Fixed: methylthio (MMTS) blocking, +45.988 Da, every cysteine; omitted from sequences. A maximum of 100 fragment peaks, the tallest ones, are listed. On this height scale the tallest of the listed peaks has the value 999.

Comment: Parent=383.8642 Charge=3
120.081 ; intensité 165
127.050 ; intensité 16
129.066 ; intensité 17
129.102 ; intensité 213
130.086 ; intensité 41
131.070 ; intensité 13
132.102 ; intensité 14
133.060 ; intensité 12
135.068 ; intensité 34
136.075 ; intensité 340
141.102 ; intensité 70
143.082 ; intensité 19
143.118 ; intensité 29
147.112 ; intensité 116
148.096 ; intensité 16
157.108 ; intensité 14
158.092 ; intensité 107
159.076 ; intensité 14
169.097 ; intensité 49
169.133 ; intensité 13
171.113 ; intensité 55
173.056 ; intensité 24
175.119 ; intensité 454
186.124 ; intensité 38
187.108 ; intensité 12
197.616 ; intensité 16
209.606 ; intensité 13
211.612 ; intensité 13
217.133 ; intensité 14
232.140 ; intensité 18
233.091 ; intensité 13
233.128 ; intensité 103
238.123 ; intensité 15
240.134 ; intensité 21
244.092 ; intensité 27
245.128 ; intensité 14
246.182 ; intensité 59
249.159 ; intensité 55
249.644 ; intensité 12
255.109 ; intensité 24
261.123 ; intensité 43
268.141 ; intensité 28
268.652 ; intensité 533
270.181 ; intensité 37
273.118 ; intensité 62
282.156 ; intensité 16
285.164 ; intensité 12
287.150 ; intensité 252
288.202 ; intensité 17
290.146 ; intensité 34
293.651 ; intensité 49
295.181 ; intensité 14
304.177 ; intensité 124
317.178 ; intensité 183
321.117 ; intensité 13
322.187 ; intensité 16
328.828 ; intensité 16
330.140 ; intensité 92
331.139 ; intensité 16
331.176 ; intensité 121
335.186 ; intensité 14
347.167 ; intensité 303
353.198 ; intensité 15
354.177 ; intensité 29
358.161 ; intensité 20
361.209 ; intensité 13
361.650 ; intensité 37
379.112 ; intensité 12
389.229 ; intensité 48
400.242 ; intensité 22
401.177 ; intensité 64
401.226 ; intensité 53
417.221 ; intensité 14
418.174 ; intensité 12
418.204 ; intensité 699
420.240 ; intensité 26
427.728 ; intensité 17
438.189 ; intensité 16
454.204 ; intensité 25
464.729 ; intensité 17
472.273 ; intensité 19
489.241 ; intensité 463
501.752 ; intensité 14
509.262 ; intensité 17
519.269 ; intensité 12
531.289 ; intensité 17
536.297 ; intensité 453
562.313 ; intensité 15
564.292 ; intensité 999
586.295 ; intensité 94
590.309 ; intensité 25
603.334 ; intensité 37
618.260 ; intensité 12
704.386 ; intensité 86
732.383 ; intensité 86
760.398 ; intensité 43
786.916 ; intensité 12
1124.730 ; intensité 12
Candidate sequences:
- FRPYPAAGDR	secure
PTMs: none; Elemental formula: C52H76N16O14; Calculated mass: 1148.5727 Da; Intensity explained: 70%; Backbone bonds with an ion: 8 of 9; Source protein: RRM domain-containing protein (AXG93_3617s1200, A0A176WDB5); Residues: 499-508; Organism: Marchantia polymorpha; Stretches of unproven order: F1-R2
Marked peaks:
120.081: imm(F)
129.066: int AG
136.075: imm(Y)
141.102: int PA-CO
143.082: int AA
157.108: y1-H2O
158.092: y1-NH3
169.097: int PA
173.056: int GD
175.119: y1
209.606: y4++
233.128: int PY-CO
240.134: int PAA
244.092: int AGD
261.123: int PY
273.118: y2-NH3
287.150: b2-NH3
290.146: y2
293.651: y6++
304.177: b2
330.140: y3-NH3
331.176: b5++
347.167: y3
401.177: y4-NH3
401.226: b3
417.221: int RPY
418.204: y4
489.241: y5
536.297: a4
564.292: b4
586.295: y6
704.386: a6
732.383: b6

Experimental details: Species of origin: Marchantia polymorpha. Enzymatic digestion was performed using trypsin. These are HCD spectra acquired on Orbitrap Exploris 480.